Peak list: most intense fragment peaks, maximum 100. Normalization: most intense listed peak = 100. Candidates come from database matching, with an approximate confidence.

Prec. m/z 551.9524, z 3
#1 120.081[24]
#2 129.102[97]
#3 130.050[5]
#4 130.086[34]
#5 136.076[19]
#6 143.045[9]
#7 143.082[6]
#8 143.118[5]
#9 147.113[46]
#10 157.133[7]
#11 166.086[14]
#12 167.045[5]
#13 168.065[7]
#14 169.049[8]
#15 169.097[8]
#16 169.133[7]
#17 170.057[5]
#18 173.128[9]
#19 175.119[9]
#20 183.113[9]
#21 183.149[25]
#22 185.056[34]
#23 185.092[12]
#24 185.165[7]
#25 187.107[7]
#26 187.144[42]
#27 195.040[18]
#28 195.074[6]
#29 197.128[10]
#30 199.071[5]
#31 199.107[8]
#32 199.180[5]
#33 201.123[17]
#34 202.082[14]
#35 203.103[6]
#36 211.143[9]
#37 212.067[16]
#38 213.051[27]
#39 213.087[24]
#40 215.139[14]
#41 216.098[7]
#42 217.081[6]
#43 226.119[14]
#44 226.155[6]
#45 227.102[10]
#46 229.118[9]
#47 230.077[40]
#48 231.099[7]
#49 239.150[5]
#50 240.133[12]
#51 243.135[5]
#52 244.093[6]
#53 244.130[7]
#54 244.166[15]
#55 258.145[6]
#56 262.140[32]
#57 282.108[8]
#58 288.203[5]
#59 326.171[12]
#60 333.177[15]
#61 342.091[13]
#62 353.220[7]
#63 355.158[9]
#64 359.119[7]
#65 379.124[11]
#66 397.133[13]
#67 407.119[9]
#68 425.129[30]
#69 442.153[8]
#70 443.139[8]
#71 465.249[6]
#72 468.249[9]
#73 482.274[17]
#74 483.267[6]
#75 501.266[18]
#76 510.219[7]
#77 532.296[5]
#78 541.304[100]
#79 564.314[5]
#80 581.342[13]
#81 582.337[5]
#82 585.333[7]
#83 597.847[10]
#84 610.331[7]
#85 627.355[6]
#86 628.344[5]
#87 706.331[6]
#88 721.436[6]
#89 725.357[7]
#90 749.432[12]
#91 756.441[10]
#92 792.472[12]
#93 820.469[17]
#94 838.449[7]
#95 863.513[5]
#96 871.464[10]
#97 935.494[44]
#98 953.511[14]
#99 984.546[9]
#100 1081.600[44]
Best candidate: DNETIPLDRVPAADK - near certain
Explained intensity: 44%
Bonds covered: 11 of 14
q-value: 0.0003
Observed mass: 1652.835 Da
Residues the ladder does not order: D1-N2, R9-V10, P11-A12
Explained peaks: 541.304 is y10++; 129.102 is y1-H2O; 147.113 is y1; 1081.600 is y10; 230.077 is b2; 130.086 is y1-NH3; 262.140 is y2; 213.051 is b2-NH3; 501.266 is y5; 482.274 is internal PLDR; 212.067 is b2-H2O; 333.177 is y3; 202.082 is a2; 581.342 is internal PLDRV; 342.091 is b3-NH3; 240.133 is internal PAA; 326.171 is internal PLD; 597.847 is y11++; 871.464 is y8; 756.441 is y7; 984.546 is y9; 443.139 is b4-NH3; 442.153 is b4-H2O; 244.130 is y2-H2O; 359.119 is b3; 532.296 is y10-H2O++

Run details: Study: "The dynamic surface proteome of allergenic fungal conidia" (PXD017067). Recorded for this sample: organism: Alternaria alternata; material: resting conidia. The sample was digested using trypsin. These spectra were measured on Q Exactive.